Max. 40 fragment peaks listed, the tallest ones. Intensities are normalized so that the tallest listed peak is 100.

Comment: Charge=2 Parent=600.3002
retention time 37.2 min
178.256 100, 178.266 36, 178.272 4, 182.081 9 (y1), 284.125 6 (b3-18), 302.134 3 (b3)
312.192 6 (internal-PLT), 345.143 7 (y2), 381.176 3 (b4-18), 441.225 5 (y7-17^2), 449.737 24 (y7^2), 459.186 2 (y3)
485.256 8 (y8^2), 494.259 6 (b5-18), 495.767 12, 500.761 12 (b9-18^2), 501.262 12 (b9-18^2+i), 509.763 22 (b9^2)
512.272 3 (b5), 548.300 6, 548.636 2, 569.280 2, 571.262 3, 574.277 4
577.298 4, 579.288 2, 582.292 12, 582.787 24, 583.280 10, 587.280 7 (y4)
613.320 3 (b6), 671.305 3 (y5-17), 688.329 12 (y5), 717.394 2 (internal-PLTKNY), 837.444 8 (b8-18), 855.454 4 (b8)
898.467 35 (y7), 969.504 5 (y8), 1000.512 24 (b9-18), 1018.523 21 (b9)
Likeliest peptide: ETAPLTKNYY - near certain, 99%
PTMs: none | Chemical formula: C55H82N12O18 | Matched intensity: 53% | Protein: Rho guanine nucleotide exchange factor 6 (ARHGEF6, Q15052) | Species: Homo sapiens | Precursor neutral mass: 1198.586 Da | Order taken from the database: E1-T2, P4-L5

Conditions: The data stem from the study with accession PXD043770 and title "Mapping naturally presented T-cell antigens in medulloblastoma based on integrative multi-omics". The biological material was derived from Homo sapiens. Sample details: material: brain tumor tissue; clinical group: medulloblastoma; extract: HLA class I immunoprecipitation (W6/32). Enzyme field: none; sample not digested. Instrument: Orbitrap Fusion Lumos; fragmentation: CID.